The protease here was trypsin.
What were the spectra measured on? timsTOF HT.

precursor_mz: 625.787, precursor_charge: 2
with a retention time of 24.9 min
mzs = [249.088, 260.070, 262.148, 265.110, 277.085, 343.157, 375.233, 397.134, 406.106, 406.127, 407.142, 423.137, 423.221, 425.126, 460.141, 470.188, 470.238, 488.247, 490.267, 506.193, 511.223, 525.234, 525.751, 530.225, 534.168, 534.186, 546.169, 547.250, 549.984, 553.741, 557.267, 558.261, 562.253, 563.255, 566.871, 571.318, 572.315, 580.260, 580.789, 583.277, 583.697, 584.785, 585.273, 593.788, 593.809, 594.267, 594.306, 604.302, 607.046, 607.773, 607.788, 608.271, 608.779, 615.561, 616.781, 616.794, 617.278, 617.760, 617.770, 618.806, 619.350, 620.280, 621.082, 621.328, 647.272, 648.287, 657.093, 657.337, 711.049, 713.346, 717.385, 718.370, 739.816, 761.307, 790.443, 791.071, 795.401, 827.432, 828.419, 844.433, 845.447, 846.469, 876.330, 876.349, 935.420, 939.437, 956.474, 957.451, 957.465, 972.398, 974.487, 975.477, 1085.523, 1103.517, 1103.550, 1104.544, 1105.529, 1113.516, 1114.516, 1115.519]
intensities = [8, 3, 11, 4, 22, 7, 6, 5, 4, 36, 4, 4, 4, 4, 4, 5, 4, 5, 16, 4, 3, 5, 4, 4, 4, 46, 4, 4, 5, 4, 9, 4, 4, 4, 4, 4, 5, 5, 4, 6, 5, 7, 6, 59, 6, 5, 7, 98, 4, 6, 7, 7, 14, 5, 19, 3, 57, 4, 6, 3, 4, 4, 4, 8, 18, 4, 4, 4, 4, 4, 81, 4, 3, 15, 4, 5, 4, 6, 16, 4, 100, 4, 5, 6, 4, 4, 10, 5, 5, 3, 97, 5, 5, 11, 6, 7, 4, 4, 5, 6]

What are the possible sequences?
- M[Oxidation]EEQLNDISR (prob. 0.99)

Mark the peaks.
y7+ 845.447 | y5+ 604.302 | y8+ 974.487 | y6+ 717.385 | parent-CH4SO++ 593.788 | parent-NH3++ 617.278 | b4+ 534.186 | b3+ 406.127 | b2+ 277.085 | parent-H2O++ 616.781 | b5+ 647.272 | y7-NH3+ 828.419 | y4+ 490.267 | b6+ 761.307 | y2+ 262.148 | y9+ 1103.517 | y8-H2O+ 956.474 | a2+ 249.088 | b7+ 876.349 | y3+ 375.233 | y7-H2O+ 827.432 | y9-H2O+ 1085.523 | b4-CH4SO+ 470.188 | y8-NH3+ 957.465 | y7++ 423.221 | a4+ 506.193 | b8-NH3+ 972.398